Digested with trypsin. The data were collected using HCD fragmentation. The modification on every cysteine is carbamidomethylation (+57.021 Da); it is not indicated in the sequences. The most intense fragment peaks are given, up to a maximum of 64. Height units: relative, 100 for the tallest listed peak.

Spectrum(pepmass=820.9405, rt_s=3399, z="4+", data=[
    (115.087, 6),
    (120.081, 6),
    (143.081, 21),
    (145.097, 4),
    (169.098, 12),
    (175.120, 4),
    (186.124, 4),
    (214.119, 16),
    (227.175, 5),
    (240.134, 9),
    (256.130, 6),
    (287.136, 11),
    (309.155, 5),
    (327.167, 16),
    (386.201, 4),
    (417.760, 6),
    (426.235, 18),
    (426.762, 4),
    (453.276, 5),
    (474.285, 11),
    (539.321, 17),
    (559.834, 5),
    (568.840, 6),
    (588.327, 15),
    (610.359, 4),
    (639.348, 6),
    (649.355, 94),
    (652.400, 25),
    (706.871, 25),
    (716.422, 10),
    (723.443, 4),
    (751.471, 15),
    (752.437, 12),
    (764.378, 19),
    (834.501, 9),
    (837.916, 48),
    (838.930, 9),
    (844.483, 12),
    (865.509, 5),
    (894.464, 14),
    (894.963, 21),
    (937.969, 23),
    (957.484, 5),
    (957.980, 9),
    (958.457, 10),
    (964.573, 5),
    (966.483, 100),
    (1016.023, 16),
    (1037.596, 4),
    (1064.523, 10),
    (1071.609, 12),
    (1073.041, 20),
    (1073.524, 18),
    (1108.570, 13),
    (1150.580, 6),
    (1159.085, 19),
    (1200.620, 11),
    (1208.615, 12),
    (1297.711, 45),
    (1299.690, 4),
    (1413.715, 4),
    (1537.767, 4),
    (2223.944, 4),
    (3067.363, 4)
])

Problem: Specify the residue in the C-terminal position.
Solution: R, that is, arginine.

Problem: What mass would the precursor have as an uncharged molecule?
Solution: With 1.00728 as the proton mass, (m/z − 1.00728) × 4 = 3279.733 Da.

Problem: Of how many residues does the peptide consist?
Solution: 31 residues.

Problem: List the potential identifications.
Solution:
* AAAPGTAVLLVTANVGSLFDDPENLQKNWLR: 99%

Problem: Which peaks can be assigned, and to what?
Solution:
115.09,a2
120.08,imm F
143.08,b2
169.10,internal AP
175.12,y1
186.12,a3
214.12,b3
227.18,internal LL
240.13,internal AAP
256.13,internal PGT
287.14,internal TAN
327.17,internal APGT
426.24,internal PGTAV
474.29,y3
539.32,internal PGTAVL
588.33,y4
639.35,b8
649.36,y10^2
706.87,y11^2
716.42,y5
752.44,b9
764.38,y12^2
837.92,y13^2
844.48,y6
865.51,b10
894.46,y14^2
894.96,y14^2 M+1
937.97,y15^2
957.48,y16-H2O^2
957.98,y16-NH3^2
964.57,b11
966.48,y16^2
1016.02,y17^2
1064.52,y18-NH3^2
1071.61,y8
1073.04,y18^2
1108.57,y19^2
1150.58,y20-NH3^2
1159.09,y20^2
1208.62,y21^2
1297.71,y10

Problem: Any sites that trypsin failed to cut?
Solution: It contains 1, located after K27.

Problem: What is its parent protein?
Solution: Inositol polyphosphate-5-phosphatase A (INPP5A, Q14642), residues 5 to 35.

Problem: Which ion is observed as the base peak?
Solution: The m/z 966.483 peak is y16^2, meaning the last 16 residues (GSLFDDPENLQKNWLR), charge 2+.